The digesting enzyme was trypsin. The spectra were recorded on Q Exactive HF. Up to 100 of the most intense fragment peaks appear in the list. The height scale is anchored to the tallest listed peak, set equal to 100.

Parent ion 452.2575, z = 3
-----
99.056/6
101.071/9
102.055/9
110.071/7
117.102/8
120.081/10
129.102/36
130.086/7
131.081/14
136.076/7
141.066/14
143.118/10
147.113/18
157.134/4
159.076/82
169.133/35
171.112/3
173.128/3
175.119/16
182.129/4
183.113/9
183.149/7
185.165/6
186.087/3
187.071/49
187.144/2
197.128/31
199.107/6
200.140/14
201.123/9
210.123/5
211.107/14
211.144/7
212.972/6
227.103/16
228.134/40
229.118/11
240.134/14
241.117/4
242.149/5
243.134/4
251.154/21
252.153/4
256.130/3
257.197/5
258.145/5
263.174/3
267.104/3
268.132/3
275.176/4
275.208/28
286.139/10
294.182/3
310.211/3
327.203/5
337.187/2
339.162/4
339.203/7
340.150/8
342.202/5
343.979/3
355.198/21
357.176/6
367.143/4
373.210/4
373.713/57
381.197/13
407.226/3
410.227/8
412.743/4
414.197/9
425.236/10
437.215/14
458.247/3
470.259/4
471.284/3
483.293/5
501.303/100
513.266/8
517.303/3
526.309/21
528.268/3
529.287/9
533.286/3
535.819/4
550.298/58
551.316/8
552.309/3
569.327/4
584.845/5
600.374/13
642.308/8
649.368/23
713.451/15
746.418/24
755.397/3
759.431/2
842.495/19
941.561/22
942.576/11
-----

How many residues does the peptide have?
12 residues long.

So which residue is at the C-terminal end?
K, lysine.

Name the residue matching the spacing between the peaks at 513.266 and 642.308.
Measured gap 129.042 versus residue mass 129.043: a match to glutamate (E).

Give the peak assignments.
m/z 101.071: imm Q
m/z 102.055: imm E
m/z 129.102: y_1-H2O
m/z 130.086: y_1-NH3
m/z 147.113: y_1
m/z 159.076: a_2
m/z 187.071: b_2
m/z 242.149: y_4-H2O^2
m/z 251.154: y_4^2
m/z 257.197: y_2-H2O
m/z 258.145: a_3
m/z 268.132: b_3-H2O
m/z 275.208: y_2
m/z 286.139: b_3
m/z 310.211: int(LVP)
m/z 327.203: int(VQV)
m/z 337.187: int(PEK-H2O)
m/z 342.202: int(VEL)
m/z 355.198: int(PEK)
m/z 357.176: int(QVE)
m/z 412.743: y_7-H2O^2
m/z 414.197: b_4
m/z 470.259: int(QVEL)
m/z 471.284: y_8^2
m/z 483.293: y_4-H2O
m/z 501.303: y_4
m/z 513.266: b_5
m/z 526.309: y_9-H2O^2
m/z 584.845: y_10^2
m/z 600.374: y_5
m/z 642.308: b_6
m/z 713.451: y_6
m/z 755.397: b_7
m/z 842.495: y_7
m/z 941.561: y_8

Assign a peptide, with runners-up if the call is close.
DAVQVELVPEKK
Confidence in the match: 0.99

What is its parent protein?
Sorting nexin-8 (SNX8, Q2KHV6), residues 70 to 81.

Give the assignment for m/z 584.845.
m/z 584.845 is assigned as y_10^2, that is, the last 10 residues (VQVELVPEKK), charge 2+.